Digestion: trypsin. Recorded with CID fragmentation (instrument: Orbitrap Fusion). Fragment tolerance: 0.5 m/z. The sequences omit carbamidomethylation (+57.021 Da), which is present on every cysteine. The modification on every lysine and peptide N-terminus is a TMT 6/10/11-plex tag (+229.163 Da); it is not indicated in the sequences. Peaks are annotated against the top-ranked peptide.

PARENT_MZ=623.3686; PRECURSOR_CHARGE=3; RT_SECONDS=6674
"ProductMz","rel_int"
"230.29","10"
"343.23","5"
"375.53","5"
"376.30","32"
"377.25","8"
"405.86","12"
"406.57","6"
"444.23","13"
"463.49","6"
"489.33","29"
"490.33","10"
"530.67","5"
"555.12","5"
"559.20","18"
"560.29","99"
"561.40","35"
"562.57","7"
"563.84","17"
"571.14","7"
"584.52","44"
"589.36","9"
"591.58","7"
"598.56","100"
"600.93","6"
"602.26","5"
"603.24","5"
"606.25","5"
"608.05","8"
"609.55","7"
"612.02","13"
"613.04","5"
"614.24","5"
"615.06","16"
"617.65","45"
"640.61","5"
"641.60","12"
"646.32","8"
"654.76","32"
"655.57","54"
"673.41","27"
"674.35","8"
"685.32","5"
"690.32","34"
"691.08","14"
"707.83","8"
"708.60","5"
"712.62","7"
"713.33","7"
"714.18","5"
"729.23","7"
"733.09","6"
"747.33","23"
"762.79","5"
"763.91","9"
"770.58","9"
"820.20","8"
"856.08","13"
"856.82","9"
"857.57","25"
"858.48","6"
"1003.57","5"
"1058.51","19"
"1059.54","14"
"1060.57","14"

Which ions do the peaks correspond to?
mz,ion
376.30,y1
489.33,y2
560.29,y3
673.41,y4
405.86,y5++
655.57,y10++
770.58,y12++
444.23,b2
559.20,b3
729.23,b5
1058.51,b8
598.56,b9++
654.76,b10++
690.32,b11++
747.33,b12++
589.36,b9-H2O++
617.65,p-H2O+++
377.25,y1 iso1
490.33,y2 iso1
561.40,y3 iso1
674.35,y4 iso1
1059.54,b8 iso1

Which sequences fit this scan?
VDDIGLTDHIALK, 99%

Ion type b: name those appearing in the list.
b2, b3, b5, b8, b9, b10, b11 and b12.

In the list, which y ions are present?
y1, y2, y3, y4, y5, y10 and y12.

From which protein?
40S ribosomal protein S5-2 (PAPYR_2054, A0ABQ8UT22), residues 20 to 32.

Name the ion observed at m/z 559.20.
What appears at m/z 559.20 is b3, namely the first 3 residues (VDD), charge 1+.